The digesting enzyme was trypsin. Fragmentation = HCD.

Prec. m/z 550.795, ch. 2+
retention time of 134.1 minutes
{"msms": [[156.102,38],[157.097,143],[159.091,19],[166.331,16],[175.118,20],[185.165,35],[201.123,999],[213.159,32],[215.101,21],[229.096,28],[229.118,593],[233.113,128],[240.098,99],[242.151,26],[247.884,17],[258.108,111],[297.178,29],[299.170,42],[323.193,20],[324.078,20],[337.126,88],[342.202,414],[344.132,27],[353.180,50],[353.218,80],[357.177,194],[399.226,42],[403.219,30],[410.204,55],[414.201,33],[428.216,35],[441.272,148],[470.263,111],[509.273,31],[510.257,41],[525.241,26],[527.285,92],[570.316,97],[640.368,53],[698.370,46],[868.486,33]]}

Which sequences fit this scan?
{"DIIVEQLGVD": "99%"}

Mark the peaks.
157.097 [internal GV], 185.165 [internal IV-CO], 201.123 [a2], 213.159 [internal IV], 215.101 [y2-H2O], 229.118 [b2], 233.113 [y2], 240.098 [internal EQ-H2O], 242.151 [internal QL], 258.108 [internal EQ], 299.170 [internal QLG], 342.202 [b3], 357.177 [internal VEQ], 403.219 [y4], 428.216 [internal EQLG], 441.272 [b4], 470.263 [internal IVEQ], 570.316 [b5], 698.370 [b6], 868.486 [b8]